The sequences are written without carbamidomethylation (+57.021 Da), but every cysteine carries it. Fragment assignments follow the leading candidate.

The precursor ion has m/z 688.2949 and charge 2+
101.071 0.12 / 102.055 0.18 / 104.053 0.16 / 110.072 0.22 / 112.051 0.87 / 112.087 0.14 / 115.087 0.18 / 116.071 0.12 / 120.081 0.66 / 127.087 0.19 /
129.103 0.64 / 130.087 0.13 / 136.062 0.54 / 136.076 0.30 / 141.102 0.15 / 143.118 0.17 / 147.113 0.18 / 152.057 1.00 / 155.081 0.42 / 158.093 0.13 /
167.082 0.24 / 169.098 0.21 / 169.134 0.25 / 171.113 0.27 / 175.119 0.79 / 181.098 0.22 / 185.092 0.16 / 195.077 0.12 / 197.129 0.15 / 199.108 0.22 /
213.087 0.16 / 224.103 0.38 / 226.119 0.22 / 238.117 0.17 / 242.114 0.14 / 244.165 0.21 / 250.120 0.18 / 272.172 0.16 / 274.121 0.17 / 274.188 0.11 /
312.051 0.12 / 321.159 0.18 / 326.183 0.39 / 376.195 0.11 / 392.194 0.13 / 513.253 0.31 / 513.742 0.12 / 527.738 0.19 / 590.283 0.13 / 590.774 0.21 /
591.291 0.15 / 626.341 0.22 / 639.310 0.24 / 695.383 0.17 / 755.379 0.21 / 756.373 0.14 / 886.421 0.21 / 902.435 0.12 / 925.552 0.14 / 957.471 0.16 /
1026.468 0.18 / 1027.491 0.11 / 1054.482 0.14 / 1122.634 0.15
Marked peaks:
y1	175.12
y3	376.20
y4	513.25
y5	626.34
y6	755.38
y7	886.42
y8	957.47
b2	155.08
y1-17	158.09
y9-98	1026.47
y9-98^2+	513.74
y11-98^2+	590.77
b4-98	321.16
b5-98	392.19
b9-98	902.44
a2	127.09
precursor-98^2+	639.31
immonium E	102.06
immonium M	104.05
immonium H	110.07
immonium R-17	112.09
y6 iso1	756.37
Candidate sequences:
1. PGPS(ph)AMEIHNSR: 0.99
Modified residues: phosphorylation on S4 | Mass error: +0.1 ppm | Share of listed intensity explained: 31% | Observed mass: 1374.575 Da

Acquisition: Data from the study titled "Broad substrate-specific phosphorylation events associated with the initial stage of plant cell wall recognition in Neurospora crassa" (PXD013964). The sample is from Neurospora crassa. Sample details: strain: FGSC 2489; genotype: wild type; medium: Vogel's salts, pre-grown on 2% sucrose; treatment: D-glucose; dose: 2 mM; time: 2 minute; extract: IMAC phosphopeptide enrichment. Recorded on Q Exactive.